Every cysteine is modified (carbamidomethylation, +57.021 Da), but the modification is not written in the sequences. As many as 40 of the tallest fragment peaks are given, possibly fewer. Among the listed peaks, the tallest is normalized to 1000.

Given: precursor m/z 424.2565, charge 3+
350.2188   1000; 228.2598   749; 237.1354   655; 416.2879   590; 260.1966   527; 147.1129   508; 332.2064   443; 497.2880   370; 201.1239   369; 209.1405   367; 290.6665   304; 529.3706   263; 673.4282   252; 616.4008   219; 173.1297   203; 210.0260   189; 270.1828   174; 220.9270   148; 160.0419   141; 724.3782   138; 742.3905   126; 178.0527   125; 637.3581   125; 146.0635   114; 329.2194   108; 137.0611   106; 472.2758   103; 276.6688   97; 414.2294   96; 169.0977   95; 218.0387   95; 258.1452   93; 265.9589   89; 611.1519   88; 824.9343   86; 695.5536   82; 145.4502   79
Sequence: HVIFTGSLGVLK [99%]
Formula: C60H99N15O15; Calculated monoisotopic mass: 1269.7445 Da; Matched intensity: 71%; Bonds covered: 9 of 11; Neutral mass: 1269.748 Da; Stretches of unproven order: H1-V2, G9-V10
Matched peaks:
350.2188   1000 b3; 228.2598   749 ?; 237.1354   655 b2; 416.2879   590 y4; 260.1966   527 y2; 147.1129   508 y1; 332.2064   443 b3-H2O; 497.2880   370 b4; 201.1239   369 internal-SL; 209.1405   367 a2; 290.6665   304 b5-H2O^2; 529.3706   263 y5; 673.4282   252 y7; 616.4008   219 y6; 173.1297   203 internal-SL-CO; 210.0260   189 ?; 270.1828   174 internal-LGV; 220.9270   148 ?; 160.0419   141 ?; 724.3782   138 b7-H2O; 742.3905   126 b7; 178.0527   125 ?; 637.3581   125 ?; 146.0635   114 ?; 329.2194   108 ?; 137.0611   106 ?; 472.2758   103 ?; 276.6688   97 ?; 414.2294   96 ?; 169.0977   95 ?; 218.0387   95 ?; 258.1452   93 internal-GSL; 265.9589   89 ?; 611.1519   88 ?; 824.9343   86 ?; 695.5536   82 ?; 145.4502   79 ?

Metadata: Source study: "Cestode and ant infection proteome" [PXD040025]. Sample origin: Temnothorax nylanderi. The sample was digested using trypsin. Spectra from Q Exactive HF, fragmentation method HCD.